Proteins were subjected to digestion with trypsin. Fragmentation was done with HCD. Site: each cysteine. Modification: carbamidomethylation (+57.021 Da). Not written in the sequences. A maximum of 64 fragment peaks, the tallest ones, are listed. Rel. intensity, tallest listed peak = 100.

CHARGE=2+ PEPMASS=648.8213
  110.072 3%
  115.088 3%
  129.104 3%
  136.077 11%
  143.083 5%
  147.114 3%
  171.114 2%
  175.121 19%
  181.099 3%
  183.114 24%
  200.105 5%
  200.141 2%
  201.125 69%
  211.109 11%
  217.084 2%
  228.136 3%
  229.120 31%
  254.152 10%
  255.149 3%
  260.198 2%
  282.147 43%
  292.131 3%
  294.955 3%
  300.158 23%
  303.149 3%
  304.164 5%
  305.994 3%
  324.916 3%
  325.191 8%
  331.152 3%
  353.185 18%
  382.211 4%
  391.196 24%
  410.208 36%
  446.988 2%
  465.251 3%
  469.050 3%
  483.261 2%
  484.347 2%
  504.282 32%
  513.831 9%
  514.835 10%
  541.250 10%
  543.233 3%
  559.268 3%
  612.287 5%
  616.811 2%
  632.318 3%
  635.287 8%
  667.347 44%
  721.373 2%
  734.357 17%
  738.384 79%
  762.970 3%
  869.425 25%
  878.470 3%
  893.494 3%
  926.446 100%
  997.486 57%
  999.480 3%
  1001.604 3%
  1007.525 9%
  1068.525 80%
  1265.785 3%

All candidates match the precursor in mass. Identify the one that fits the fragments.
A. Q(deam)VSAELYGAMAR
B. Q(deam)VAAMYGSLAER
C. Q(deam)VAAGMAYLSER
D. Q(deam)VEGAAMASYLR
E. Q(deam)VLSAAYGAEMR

Answer: C (Q(deam)VAAGMAYLSER).

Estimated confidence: confident, 99%
Peak labels:
ion	m/z
y1+	175.121
y2+	304.164
y3+	391.196
y4+	504.282
y5+	667.347
y6+	738.384
y7+	869.425
y8+	926.446
y9+	997.486
y10+	1068.525
b2+	229.120
b3+	300.158
b2-H2O+	211.109
b3-H2O+	282.147
b4-H2O+	353.185
b5-H2O+	410.208
b6-H2O+	541.250
b7-H2O+	612.287
a2+	201.125
int(AA-CO)	115.088
int(AA)	143.083
int(VA)	171.114
int(AAG)	200.105
int(SE)	217.084
Imm-Y	136.077